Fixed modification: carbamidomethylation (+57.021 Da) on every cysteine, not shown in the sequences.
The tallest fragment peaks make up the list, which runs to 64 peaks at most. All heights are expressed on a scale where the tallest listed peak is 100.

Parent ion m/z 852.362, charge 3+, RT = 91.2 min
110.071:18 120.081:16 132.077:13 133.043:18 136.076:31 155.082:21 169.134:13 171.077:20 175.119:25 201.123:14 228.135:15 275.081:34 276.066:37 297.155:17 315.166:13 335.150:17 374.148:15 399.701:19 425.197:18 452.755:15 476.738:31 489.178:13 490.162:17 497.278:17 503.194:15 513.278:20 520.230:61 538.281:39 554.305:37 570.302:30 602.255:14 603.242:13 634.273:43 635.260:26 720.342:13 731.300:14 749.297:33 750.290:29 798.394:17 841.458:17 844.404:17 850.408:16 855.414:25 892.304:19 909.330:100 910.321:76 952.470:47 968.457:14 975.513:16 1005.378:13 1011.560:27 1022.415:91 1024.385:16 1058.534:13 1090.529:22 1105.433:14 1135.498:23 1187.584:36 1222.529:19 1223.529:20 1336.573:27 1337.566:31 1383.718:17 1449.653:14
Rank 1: N(+0.98)CVDINECVLNSLLCDNGQCR isolated at M+1
Reliability: 50%
Other candidates: NCVDINECVLN(+0.98)SLLCDNGQCR isolated at M+1 (30%); anything else (20%)
Annotated peaks, taking the likeliest candidate: 909.330 y7 | 1022.415 y8 | 520.230 y4 | 634.273 y5 | 276.066 b2 | 749.297 y6 | 1337.566 y11 iso1 | 1336.573 y11 | 175.119 y1 | 1135.498 y9 | 1223.529 y10 iso1 | 1222.529 y10 | 892.304 y7-NH3 | 133.043 imm C(cam) | 490.162 b4 | 297.155 int. LNS-H2O | 335.150 y2 | 503.194 int. NECV | 1105.433 b9 | 1449.653 y12 | 315.166 int. LNS | 603.242 b5 | 1005.378 y8-NH3

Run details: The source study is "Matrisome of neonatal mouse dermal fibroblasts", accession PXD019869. Source species: Mus musculus. Sample details: material: extracellular matrix deposited by neonatal dermal fibroblasts; genotype: wild type; extract: decellularized matrix, urea solubilized, deglycosylated, Lys-C/trypsin digest. Protease used: trypsin. The instrument was LTQ Orbitrap Velos.